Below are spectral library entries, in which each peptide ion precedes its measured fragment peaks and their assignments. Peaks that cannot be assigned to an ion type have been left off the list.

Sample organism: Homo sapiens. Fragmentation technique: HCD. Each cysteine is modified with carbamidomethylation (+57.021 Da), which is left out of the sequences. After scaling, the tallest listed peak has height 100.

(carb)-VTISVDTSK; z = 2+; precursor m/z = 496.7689
72.082 (94) <imm. V>
74.061 (21) <imm. T>
84.082 (42) <imm. K-NH3>
86.097 (99) <imm. L/I>
115.087 (100) <a1>
129.103 (44) <y1-H2O>
130.086 (17) <y1-NH3>
143.082 (59) <b1>
147.113 (31) <y1>
159.114 (4) <internal SV-CO>
173.128 (13) <internal IS-CO>
183.113 (9) <internal IS-H2O>
187.108 (10) <internal SV>
187.145 (17) <internal TI-CO>
201.124 (17) <internal IS>
215.140 (8) <internal TI>
217.082 (7) <internal DT>
226.119 (25) <b2-H2O>
234.146 (16) <y2>
244.130 (19) <b2>
302.135 (9) <internal SVD>
335.192 (17) <y3>
403.185 (4) <internal SVDT>
450.221 (17) <y4>
549.288 (9) <y5>
636.321 (35) <y6>
749.402 (14) <y7>
850.445 (9) <y8>
Match probability: 0.99

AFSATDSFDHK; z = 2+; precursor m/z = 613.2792
110.072 (13) <imm. H>
120.081 (100) <imm. F>
129.102 (10) <y1-H2O>
130.087 (3) <y1-NH3>
131.082 (10) <internal SA-CO>
147.113 (4) <y1>
159.077 (7) <internal SA>
191.118 (99) <a2>
207.113 (2) <internal FS-CO>
217.081 (2) <internal TD>
217.099 (3) <internal FS-H2O>
219.114 (43) <b2>
225.100 (2) <internal DH-CO>
235.109 (3) <internal FS>
253.093 (3) <internal DH>
266.162 (20) <y2-H2O>
284.173 (45) <y2>
288.135 (32) <b3-H2O>
306.146 (17) <b3>
359.171 (8) <b4-H2O>
377.184 (2) <b4>
381.191 (3) <y3-H2O>
399.203 (11) <y3>
425.193 (10) <y7++>
451.709 (2) <y8-H2O++>
460.706 (3) <y8++>
487.194 (7) <internal SFDH>
495.219 (14) <y9-H2O++>
504.225 (10) <y9++>
546.268 (3) <y4>
577.760 (3) <y10++>
578.260 (3) <y10++ 13C>
604.275 (2) <precursor-H2O++>
615.292 (7) <y5-H2O>
633.301 (26) <y5>
748.328 (30) <y6>
831.362 (8) <y7-H2O>
849.373 (47) <y7>
902.400 (8) <y8-H2O>
920.412 (26) <y8>
989.430 (21) <y9-H2O>
1007.443 (85) <y9>
Match probability: 0.99

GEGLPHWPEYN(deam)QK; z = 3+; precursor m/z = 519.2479
101.071 (10) <imm. Q>
102.055 (46) <imm. E>
110.071 (34) <imm. H>
129.102 (52) <y1-H2O>
130.086 (25) <y1-NH3>
136.076 (41) <imm. Y>
147.113 (45) <y1>
159.076 (86) <a2>
159.091 (23) <imm. W>
187.071 (49) <b2>
199.108 (4) <internal PE-CO>
207.124 (16) <internal PH-CO>
227.102 (8) <internal PE>
235.119 (100) <internal PH>
244.093 (29) <b3>
257.161 (16) <y2-H2O>
258.144 (36) <y2-NH3>
275.171 (22) <y2>
324.147 (8) <internal HW>
390.197 (10) <y3>
405.224 (9) <internal GLPH>
421.198 (20) <internal PHW>
505.191 (10) <internal PEYN(deam)>
551.750 (13) <y8++>
553.262 (14) <y4>
600.278 (45) <y9++>
685.330 (15) <y11++>
779.356 (59) <y6>
965.433 (37) <y7>
Match probability: 0.90